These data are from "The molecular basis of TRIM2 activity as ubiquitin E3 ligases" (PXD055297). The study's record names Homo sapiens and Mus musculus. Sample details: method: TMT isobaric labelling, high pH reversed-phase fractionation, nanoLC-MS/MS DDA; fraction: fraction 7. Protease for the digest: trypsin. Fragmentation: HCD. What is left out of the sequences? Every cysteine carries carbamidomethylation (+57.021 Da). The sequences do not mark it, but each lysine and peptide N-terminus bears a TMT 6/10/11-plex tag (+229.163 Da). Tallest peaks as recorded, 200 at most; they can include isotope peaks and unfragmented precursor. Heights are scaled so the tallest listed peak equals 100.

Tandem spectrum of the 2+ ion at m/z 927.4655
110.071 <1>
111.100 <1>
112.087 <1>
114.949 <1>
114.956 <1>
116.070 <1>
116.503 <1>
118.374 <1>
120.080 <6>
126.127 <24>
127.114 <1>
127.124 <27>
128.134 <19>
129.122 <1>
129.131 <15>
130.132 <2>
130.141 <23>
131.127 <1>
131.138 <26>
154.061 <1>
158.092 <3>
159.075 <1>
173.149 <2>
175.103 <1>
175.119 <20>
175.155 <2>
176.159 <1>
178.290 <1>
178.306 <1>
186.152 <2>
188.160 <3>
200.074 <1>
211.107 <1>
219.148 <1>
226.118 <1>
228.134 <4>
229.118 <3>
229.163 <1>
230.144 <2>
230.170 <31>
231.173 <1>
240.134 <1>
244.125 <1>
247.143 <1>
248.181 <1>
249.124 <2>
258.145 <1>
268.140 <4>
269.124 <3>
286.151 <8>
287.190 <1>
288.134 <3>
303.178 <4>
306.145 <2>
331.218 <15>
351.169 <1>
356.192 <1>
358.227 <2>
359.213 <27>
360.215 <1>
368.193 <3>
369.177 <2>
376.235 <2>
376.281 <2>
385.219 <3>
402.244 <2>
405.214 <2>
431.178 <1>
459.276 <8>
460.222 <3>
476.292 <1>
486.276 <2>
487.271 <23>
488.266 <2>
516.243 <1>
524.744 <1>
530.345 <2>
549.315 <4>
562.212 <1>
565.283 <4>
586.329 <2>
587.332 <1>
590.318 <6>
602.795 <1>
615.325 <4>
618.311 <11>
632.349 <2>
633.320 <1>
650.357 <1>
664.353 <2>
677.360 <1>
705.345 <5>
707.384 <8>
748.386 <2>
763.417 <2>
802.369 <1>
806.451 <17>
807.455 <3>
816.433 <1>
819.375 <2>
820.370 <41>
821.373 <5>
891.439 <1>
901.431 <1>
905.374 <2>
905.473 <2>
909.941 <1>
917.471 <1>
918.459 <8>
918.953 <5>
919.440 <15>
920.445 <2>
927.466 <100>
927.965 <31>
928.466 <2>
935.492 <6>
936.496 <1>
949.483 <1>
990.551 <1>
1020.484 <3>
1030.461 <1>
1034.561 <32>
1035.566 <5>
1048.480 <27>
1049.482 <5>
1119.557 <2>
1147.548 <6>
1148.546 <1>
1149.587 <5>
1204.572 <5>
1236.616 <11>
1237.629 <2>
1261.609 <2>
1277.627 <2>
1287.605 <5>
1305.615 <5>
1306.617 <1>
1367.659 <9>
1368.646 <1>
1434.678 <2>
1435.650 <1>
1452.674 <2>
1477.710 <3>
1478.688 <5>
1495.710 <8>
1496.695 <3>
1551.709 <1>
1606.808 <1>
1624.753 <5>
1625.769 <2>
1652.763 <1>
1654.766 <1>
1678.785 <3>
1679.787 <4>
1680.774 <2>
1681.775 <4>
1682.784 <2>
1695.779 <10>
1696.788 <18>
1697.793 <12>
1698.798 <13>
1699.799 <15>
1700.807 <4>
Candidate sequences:
#1 EQMSDVEVGTFVQR [0.99]
Mods: only the fixed ones; Error: -1.5 ppm; Bond coverage: 13 of 13; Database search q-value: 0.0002; Protein match: Enoyl-CoA hydratase domain-containing protein 2, mitochondrial (Echdc2, Q3TLP5)
Peak assignments:
  112.087 imm. R-NH3
  120.080 imm. F
  126.127 tag reporter
  127.124 tag reporter
  128.134 tag reporter
  129.131 tag reporter
  130.132 tag reporter
  130.141 tag reporter
  131.138 tag reporter
  158.092 y_1-NH3
  159.075 int(GT)
  175.119 y_1
  211.107 int(VE-H2O)
  219.148 int(FV-CO)
  228.134 int(VQ)
  229.118 int(VE)
  230.170 cleaved tag
  231.173 cleaved tag 13C
  240.134 int(VGT-H2O)
  247.143 int(FV)
  249.124 int(TF)
  258.145 int(VGT)
  286.151 y_2-NH3
  288.134 int(GTF-H2O)
  303.178 y_2
  306.145 int(GTF)
  331.218 a_1
  359.213 b_1
  360.215 b_1 13C
  385.219 y_3-NH3
  402.244 y_3
  405.214 int(VGTF)
  431.178 int(SDVE)
  459.276 a_2
  487.271 b_2
  549.315 y_4
  590.318 a_3
  618.311 b_3
  632.349 y_5-H2O
  650.357 y_5
  705.345 b_4
  707.384 y_6
  806.451 y_7
  807.455 y_7 13C
  820.370 b_5
  821.373 b_5 13C
  891.439 a_6
  901.431 b_6-H2O
  918.459 precursor-H2O 2+
  918.953 precursor-H2O 2+ 13C
  919.440 b_6
  920.445 b_6 13C
  927.466 precursor 2+
  927.965 precursor 2+ 13C
  928.466 precursor 2+ 13C2
  935.492 y_8
  936.496 y_8 13C
  1020.484 a_7
  1030.461 b_7-H2O
  1034.561 y_9
  1035.566 y_9 13C
  1048.480 b_7
  1049.482 b_7 13C
  1119.557 a_8
  1147.548 b_8
  1148.546 b_8 13C
  1149.587 y_10
  1204.572 b_9
  1236.616 y_11
  1237.629 y_11 13C
  1277.627 a_10
  1287.605 b_10-H2O
  1305.615 b_10
  1306.617 b_10 13C
  1367.659 y_12
  1434.678 b_11-H2O
  1435.650 b_11-NH3
  1452.674 b_11
  1477.710 y_13-H2O
  1478.688 y_13-NH3
  1495.710 y_13